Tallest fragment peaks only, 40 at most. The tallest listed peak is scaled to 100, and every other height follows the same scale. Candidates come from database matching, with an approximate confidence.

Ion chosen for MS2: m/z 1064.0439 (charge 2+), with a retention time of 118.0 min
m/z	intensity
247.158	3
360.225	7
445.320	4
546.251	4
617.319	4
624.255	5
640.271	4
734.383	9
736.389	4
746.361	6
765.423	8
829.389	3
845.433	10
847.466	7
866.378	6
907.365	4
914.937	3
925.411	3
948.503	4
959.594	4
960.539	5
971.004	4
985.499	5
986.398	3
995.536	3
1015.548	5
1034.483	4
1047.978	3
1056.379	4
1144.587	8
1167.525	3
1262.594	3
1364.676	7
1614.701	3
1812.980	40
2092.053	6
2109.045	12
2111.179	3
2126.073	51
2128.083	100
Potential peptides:
  GEQPPDLETTVILPESVFR | 0.90
PTMs: none
Mass error: -7.7 ppm
Source protein: Cadherin EGF LAG seven-pass G-type receptor 2 (CELSR2, Q9HCU4)
Position in protein: 2192-2210
Organism: Homo sapiens
Neutral mass: 2126.073 Da
Peak annotations: {"b6+": 624.255, "y6+": 734.383, "y7+": 847.466, "b8+": 866.378, "y8+": 960.539, "y17++": 971.004, "b11+": 1167.525, "b12-H2O+": 1262.594, "y16+": 1812.980}

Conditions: The sample comes from Homo sapiens. Experimental condition: material: esophageal biopsy. Protease used: trypsin. Measurements were performed with timsTOF Pro 2 as the instrument.